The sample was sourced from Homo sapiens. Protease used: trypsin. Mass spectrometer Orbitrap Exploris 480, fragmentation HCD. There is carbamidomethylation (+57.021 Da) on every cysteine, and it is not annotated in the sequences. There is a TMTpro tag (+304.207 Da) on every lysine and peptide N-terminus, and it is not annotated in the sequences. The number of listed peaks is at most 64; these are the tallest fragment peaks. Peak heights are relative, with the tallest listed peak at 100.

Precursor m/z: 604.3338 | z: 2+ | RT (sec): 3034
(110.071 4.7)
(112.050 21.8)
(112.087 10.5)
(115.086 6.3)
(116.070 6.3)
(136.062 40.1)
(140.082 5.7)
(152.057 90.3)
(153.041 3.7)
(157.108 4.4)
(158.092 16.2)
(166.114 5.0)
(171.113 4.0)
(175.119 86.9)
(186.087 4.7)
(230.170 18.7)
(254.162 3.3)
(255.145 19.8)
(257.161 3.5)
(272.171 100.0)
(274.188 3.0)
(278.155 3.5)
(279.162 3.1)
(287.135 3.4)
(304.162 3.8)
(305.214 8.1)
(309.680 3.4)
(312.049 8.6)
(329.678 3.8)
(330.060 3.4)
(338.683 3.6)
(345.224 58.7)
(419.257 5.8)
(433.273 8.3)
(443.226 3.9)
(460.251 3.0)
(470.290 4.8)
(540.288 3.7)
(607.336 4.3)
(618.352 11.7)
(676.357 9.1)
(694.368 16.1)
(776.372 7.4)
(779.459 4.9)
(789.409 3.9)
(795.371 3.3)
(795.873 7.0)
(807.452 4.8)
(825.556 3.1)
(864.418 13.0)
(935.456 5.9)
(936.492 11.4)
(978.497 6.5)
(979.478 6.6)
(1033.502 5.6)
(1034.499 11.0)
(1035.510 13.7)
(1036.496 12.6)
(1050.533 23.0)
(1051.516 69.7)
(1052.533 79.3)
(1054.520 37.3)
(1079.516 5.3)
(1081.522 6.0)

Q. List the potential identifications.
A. NSTSIEPR [99%]

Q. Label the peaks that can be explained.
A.
y1	175.119
y2	272.171
y7	789.409
b1	419.257
b3	607.336
b4	694.368
b5	807.452
b6	936.492
y1-H2O	157.108
y1-NH3	158.092
y2-H2O	254.162
y2-NH3	255.145
b4-H2O	676.357
a5	779.459
imm(R-NH3)	112.087
whole tag	305.214

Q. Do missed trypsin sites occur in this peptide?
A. None were missed.

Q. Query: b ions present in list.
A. b1, b3, b4, b5 and b6.

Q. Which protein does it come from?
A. Mitogen-activated protein kinase kinase kinase kinase 4 (MAP4K4, O95819), residues 655 to 662.

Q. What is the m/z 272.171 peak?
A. Peak m/z 272.171 -> y2: the last 2 residues (PR), charge 1+.